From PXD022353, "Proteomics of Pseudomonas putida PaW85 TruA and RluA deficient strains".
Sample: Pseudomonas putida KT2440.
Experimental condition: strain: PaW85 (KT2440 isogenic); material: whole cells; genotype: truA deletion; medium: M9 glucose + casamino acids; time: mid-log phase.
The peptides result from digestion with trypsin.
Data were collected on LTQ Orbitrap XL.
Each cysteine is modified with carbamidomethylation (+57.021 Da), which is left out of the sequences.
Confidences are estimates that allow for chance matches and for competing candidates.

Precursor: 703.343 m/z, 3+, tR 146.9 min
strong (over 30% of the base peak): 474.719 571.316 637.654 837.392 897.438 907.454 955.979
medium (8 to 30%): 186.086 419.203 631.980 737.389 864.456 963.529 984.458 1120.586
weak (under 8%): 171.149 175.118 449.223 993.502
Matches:
1. HIPDMTAAFVQPNDPAVER: 90%
Theoretical neutral mass: 2107.0157 Da
Share of listed intensity explained: 43%
Backbone bonds with an ion: 5 of 18
From protein: DNA helicase-related protein (PP_3691, Q88GN0)
Position in protein: 147-165
Neutral mass: 2107.007 Da
Matched peaks: y1 = 175.118; b8^2+ = 419.203; y8^2+ = 449.223; y5 = 571.316; b8 = 837.392; y8 = 897.438; b9 = 984.458